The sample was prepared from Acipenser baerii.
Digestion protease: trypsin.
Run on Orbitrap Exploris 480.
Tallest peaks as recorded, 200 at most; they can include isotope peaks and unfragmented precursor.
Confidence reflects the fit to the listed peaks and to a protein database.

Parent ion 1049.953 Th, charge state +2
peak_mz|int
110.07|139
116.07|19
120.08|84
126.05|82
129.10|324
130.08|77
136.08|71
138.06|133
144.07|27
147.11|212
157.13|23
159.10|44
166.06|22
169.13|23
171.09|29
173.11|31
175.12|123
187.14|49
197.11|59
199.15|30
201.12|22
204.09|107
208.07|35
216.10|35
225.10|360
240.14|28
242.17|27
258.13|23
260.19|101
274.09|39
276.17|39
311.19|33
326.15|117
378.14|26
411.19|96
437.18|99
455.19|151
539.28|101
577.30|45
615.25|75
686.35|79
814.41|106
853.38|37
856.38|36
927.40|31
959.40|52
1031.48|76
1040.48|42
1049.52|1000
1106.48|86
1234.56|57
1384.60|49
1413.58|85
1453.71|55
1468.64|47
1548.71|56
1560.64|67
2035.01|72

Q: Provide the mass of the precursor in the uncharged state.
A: 2097.891 Da, obtained as 2 × (m/z − 1.00728).

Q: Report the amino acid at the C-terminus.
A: K (lysine).

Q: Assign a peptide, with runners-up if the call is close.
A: SHTEPYYDYEGAFKC(+47.98)LK [0.85]

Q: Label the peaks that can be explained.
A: {"147.11": "y1 +K", "260.19": "y2 +L", "411.19": "y3 +C(+47.98)", "539.28": "y4 +K", "686.35": "y5 +F", "814.41": "y7 +GA", "1384.60": "y11", "225.10": "b2 +SH", "326.15": "b3 +T", "455.19": "b4 +E", "1413.58": "b12", "1560.64": "b13 +F", "437.18": "b4-H2O", "276.17": "internal FK", "110.07": "imm(H)", "120.08": "imm(F)", "136.08": "imm(Y)"}